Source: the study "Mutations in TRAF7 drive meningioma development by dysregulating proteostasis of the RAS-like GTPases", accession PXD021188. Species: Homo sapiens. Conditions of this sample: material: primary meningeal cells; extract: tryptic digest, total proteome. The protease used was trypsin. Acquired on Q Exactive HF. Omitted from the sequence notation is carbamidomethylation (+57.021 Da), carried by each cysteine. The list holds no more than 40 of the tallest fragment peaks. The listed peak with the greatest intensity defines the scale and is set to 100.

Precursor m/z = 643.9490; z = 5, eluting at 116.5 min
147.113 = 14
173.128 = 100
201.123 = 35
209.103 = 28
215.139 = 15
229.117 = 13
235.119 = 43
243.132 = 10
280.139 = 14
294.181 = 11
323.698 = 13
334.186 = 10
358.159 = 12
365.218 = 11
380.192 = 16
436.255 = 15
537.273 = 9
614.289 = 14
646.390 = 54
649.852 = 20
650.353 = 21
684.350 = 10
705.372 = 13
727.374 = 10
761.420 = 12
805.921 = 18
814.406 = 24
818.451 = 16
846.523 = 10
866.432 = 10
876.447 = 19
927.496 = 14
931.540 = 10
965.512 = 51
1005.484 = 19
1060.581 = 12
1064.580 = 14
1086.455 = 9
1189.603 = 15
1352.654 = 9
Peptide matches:
  AHAASVFLTLLHFDSPPIPHVPHRGELEK	90%
PTMs: none | Matched intensity: 27% | Bonds covered: 9 of 28 | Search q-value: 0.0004 | Taxon: Homo sapiens | Precursor neutral mass: 3214.709 Da
Matched peaks: 147.11 is y_1+, 209.10 is b_2+, 280.14 is b_3+, 334.19 is int PHV, 537.27 is b_6+, 649.85 is y_11++, 650.35 is y_11++ M+1, 684.35 is b_7+, 805.92 is b_15++, 965.51 is y_8+, 1064.58 is y_9+